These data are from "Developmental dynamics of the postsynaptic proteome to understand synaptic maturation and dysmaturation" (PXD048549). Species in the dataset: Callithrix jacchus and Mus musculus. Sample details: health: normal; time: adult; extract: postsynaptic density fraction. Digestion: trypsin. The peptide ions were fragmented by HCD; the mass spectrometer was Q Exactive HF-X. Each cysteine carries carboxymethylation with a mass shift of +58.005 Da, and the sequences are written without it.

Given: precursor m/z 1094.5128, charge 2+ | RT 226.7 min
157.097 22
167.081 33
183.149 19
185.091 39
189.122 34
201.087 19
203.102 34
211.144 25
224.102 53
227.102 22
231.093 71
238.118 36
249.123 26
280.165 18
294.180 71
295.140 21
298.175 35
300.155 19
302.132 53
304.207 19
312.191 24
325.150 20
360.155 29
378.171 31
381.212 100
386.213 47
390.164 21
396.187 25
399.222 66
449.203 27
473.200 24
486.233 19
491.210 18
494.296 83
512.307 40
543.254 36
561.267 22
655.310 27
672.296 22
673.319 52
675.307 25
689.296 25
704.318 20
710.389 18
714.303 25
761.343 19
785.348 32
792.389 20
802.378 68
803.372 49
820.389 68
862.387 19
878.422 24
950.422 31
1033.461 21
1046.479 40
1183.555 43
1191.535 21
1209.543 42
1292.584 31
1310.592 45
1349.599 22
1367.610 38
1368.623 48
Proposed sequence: SPLTICFPEYTGPSAFTEAV [98%]
PTMs: only the fixed ones
Formula: C100H146N20O33S
Monoisotopic mass: 2187.0082 Da
Cleavages seen: 11 of 19
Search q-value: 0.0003
Measured neutral mass: 2187.011 Da
Order not shown by the fragments: S1-P2, P8-E9, P13-E18, A19-V20
Fragment annotation:
  157.097 a2
  167.081 b2-H2O
  183.149 PL-CO internal
  185.091 b2
  189.122 y2
  201.087 EA internal
  211.144 PL internal
  227.102 PE internal
  249.123 FT internal
  280.165 b3-H2O
  294.180 PLT-H2O internal
  298.175 b3
  300.155 y3-H2O
  302.132 TEA internal
  312.191 PLT internal
  381.212 b4-H2O
  390.164 PEY internal
  399.222 b4
  449.203 AFTE internal
  491.210 PEYT internal
  494.296 b5-H2O
  512.307 b5
  655.310 b6-H2O
  673.319 b6
  792.389 a7
  802.378 b7-H2O
  820.389 b7
  878.422 y9
  1046.479 b9
  1191.535 b10-H2O
  1209.543 b10
  1292.584 b11-H2O
  1310.592 b11
  1349.599 b12-H2O
  1367.610 b12
  1368.623 y13